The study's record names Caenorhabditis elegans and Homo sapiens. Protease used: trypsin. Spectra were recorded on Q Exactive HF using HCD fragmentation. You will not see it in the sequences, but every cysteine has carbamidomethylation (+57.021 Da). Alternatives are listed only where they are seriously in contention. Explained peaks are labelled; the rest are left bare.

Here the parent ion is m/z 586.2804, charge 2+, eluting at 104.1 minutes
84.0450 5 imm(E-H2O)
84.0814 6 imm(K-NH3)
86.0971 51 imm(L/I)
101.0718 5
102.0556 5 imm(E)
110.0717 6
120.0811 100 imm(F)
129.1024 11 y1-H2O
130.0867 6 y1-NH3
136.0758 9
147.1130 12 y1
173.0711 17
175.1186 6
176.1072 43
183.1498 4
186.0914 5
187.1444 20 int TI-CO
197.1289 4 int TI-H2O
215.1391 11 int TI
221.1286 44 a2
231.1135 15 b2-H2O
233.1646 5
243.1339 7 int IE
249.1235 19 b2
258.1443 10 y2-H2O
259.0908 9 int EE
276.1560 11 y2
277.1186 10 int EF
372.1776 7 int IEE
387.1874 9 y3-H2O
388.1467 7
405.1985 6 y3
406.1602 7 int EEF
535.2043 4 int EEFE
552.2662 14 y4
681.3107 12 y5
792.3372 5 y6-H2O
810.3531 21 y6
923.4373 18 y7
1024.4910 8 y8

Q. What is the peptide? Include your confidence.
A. FTIEEFEEK, near certain

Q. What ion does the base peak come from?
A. m/z: 120.0811 | Ion: imm(F) | Description: the immonium ion of phenylalanine